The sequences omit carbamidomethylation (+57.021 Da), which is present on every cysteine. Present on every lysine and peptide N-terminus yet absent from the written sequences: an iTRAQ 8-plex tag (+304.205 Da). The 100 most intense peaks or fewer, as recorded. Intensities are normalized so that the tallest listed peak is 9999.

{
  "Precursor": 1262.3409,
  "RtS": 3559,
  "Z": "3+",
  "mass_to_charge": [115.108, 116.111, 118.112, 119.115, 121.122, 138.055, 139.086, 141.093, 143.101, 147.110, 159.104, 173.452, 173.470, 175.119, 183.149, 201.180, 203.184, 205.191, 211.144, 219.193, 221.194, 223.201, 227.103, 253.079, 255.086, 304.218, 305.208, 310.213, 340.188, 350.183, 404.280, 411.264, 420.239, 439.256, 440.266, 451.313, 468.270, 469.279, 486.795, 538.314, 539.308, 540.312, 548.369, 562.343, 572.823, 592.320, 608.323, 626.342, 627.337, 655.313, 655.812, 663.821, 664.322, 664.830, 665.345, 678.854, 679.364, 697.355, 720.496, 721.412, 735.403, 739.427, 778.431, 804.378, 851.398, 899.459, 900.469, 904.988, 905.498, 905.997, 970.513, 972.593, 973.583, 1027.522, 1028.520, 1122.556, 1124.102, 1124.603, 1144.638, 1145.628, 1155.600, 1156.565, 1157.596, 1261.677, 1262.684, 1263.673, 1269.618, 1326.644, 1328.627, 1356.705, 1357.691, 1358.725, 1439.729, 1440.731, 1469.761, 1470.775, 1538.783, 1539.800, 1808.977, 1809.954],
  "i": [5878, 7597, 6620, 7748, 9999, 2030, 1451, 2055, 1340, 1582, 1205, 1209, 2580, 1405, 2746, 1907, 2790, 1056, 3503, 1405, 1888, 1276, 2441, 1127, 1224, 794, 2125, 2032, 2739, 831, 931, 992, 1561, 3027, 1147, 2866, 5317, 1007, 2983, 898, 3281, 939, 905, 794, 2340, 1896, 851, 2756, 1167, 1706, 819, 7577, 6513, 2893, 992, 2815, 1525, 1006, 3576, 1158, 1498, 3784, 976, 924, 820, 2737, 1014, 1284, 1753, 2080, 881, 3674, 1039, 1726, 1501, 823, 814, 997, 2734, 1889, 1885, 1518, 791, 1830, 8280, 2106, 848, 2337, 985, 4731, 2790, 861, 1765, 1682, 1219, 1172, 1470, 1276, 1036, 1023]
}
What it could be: {"YASICQQNGIVPIVEPEILPDGDHDLKR": 0.99}
PTMs: only the fixed ones; Monoisotopic mass: 3784.0079 Da; Error: -1.9 ppm; Share of listed intensity explained: 51%; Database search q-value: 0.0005; Neutral mass: 3784.001 Da
Ion assignments: 115.11 (reporter ion), 116.11 (reporter ion), 118.11 (reporter ion), 119.12 (reporter ion), 121.12 (reporter ion), 175.12 (y1), 304.22 (y2(2+)), 310.21 (IVP internal), 340.19 (PEI internal), 439.26 (PIVE internal), 468.27 (b1), 486.80 (y5(2+)), 539.31 (b2), 540.31 (b2 isotope), 572.82 (y7(2+)), 608.32 (b3-H2O), 626.34 (b3), 665.35 (PIVEPE internal), 678.85 (y9(2+)), 720.50 (y3), 721.41 (b4-H2O), 735.40 (y10(2+)), 739.43 (b4), 899.46 (b5), 900.47 (b5 isotope), 904.99 (y13(2+)), 972.59 (y5), 1027.52 (b6), 1028.52 (b6 isotope), 1124.10 (y17(2+)), 1124.60 (y17(2+) isotope), 1144.64 (y7), 1155.60 (b7), 1269.62 (b8), 1326.64 (b9), 1356.71 (y9), 1439.73 (b10), 1440.73 (b10 isotope), 1538.78 (b11), 1808.98 (y13)

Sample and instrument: The sample analysed here came from Sus scrofa domesticus. Conditions of this sample: run type: fraction series; strain: Duroc x Landrace x Large White crossbred; material: longissimus dorsi skeletal muscle; multiplexed diets: control (1.31% lysine), lysine deficiency (0.83% lysine), lysine rescue, pooled reference; fraction: 14. The proteins had been digested by trypsin. Instrument: Orbitrap Fusion (fragmentation by HCD).